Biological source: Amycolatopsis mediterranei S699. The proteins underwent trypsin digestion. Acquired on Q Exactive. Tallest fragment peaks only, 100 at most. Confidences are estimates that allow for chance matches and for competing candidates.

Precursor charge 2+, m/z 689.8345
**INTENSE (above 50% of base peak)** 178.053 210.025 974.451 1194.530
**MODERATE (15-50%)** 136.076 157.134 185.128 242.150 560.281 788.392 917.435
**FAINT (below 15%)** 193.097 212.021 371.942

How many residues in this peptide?
Residue count: 13.

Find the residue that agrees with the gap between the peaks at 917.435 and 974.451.
The interval measures 57.016 and matches glycine (G), residue mass 57.021.

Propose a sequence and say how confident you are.
- ALGYGELDAEANR (99%)

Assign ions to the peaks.
y5 (560.281); y7 (788.392); y8 (917.435); y9 (974.451); y11 (1194.530); b2 (185.128); b3 (242.150); a2 (157.134); Y immonium (136.076)

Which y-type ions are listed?
y5, y7, y8, y9 and y11.

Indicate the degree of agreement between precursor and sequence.
With a calculated m/z of 689.8335, the error comes to +1.4 ppm.